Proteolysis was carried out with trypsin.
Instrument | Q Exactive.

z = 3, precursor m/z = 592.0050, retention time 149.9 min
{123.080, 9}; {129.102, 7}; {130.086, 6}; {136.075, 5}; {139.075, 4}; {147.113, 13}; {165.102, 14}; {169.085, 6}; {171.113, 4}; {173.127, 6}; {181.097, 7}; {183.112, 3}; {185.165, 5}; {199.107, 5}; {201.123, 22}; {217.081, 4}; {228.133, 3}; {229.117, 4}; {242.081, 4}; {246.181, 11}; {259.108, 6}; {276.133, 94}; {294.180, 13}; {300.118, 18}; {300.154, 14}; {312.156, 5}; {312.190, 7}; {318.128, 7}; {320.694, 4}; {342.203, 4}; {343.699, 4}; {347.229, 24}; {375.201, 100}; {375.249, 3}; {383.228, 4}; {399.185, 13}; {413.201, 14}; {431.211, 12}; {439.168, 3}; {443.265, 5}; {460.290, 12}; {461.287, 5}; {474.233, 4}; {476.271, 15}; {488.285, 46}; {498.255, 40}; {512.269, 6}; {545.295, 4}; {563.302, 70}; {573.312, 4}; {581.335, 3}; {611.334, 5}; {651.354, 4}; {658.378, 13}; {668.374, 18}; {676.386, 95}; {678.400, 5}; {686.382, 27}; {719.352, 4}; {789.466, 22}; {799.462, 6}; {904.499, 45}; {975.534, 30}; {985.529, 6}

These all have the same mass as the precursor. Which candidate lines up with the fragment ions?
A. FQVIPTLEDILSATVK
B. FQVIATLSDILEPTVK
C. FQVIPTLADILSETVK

C
Counting the matched b and y ions gives 9 for A, 7 for B and 15 for C.

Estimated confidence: near certain, 99%
Labelled peaks: y1-H2O 129.10, y1-NH3 130.09, y1 147.11, PT-CO internal 171.11, LS-CO internal 173.13, PT-H2O internal 181.10, LS-H2O internal 183.11, PT internal 199.11, LS internal 201.12, SE internal 217.08, QV internal 228.13, DI internal 229.12, y2 246.18, b2-NH3 259.11, b2 276.13, IPT-H2O internal 294.18, SET-H2O internal 300.12, LAD internal 300.15, IPT internal 312.19, SET internal 318.13, DIL internal 342.20, y3 347.23, b3 375.20, PTLA internal 383.23, LSET internal 431.21, a4 460.29, y4 476.27, b4 488.29, PTLAD internal 498.26, y5-H2O 545.30, y5 563.30, PTLADI internal 611.33, y6-H2O 658.38, b6-H2O 668.37, y6 676.39, b6 686.38, y7 789.47, b7 799.46, y8 904.50, y9 975.53, b9 985.53